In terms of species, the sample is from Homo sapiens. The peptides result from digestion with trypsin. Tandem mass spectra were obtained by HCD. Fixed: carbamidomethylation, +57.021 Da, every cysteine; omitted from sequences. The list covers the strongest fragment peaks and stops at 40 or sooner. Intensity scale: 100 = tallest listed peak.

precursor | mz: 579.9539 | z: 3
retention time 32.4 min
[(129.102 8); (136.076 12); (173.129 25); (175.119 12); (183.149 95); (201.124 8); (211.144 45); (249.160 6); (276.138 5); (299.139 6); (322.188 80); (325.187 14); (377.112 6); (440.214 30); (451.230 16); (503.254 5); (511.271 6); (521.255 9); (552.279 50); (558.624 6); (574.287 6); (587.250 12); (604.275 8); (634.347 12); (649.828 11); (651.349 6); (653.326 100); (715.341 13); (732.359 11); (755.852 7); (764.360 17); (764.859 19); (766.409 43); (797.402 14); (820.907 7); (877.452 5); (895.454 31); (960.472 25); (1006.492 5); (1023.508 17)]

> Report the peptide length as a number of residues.
Peptide length = 14 residues.

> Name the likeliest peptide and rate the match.
PLNDM[+15.9949]KQELTTEFR
Conf.: firm

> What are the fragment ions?
m/z 175.119: y1
m/z 183.149: a2
m/z 211.144: b2
m/z 276.138: M[+15.9949]K internal
m/z 322.188: y2
m/z 325.187: b3
m/z 377.112: NDM[+15.9949] internal
m/z 440.214: b4
m/z 451.230: y3
m/z 503.254: y8-H2O 2+
m/z 552.279: y4
m/z 558.624: prec-CH4SO 3+
m/z 587.250: b5
m/z 649.828: y10 2+
m/z 651.349: b6-CH4SO
m/z 653.326: y5
m/z 715.341: b6
m/z 732.359: y12-CH4SO 2+
m/z 755.852: y12-NH3 2+
m/z 764.360: y12 2+
m/z 764.859: y12 2+ 13C
m/z 766.409: y6
m/z 820.907: y13 2+
m/z 895.454: y7
m/z 1006.492: y8-NH3
m/z 1023.508: y8

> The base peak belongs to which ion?
Peak at m/z 653.326, assigned y5: the last 5 residues (TTEFR), charge 1+.

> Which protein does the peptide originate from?
Interferon epsilon (IFNE, Q86WN2), residues 192 to 205.

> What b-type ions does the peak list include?
b2, b3, b4, b5 and b6.

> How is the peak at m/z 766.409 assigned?
Assignment for m/z 766.409: y6, i.e. the last 6 residues (LTTEFR), charge 1+.